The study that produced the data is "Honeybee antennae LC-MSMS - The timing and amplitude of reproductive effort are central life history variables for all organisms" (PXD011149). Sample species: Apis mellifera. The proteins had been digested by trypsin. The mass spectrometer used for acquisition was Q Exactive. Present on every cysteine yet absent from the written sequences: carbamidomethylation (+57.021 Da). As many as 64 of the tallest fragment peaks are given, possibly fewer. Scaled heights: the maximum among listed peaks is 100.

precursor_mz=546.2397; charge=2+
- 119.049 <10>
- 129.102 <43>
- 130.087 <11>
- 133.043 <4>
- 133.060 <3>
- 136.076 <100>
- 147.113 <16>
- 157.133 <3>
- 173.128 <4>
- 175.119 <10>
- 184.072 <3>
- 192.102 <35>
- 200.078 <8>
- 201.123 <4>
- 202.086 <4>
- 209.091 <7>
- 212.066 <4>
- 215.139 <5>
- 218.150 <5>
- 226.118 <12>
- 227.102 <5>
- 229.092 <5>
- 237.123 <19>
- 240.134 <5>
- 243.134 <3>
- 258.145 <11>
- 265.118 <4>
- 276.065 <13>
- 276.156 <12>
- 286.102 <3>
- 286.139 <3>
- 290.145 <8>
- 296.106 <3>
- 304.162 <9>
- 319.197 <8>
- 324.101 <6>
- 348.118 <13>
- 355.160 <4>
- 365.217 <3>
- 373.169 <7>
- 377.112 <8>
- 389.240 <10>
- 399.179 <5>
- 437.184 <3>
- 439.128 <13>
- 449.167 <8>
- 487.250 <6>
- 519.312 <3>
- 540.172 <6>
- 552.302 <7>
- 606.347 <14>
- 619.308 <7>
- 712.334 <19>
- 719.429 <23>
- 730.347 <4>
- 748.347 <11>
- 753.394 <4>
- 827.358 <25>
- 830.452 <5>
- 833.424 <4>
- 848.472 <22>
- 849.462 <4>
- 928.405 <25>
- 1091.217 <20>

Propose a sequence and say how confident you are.
#1 YTDCYIEK, 99%

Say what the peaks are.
[(129.102, "y1-18"), (130.087, "y1-17"), (133.043, "Imm-C(cam)"), (136.076, "Imm-Y"), (147.113, "y1"), (237.123, "a2"), (258.145, "y2-18"), (265.118, "b2"), (276.156, "y2"), (377.112, "internal TDC"), (389.240, "y3"), (437.184, "internal CYI"), (439.128, "internal DCY"), (540.172, "b4"), (552.302, "y4"), (712.334, "y5"), (827.358, "y6"), (928.405, "y7")]
Likely co-fragmented peptide: DKELSSLTAK (2+), giving y2 218.150, y3 319.197, b3 373.169, y5 519.312, y6 606.347, y7 719.429, y8 848.472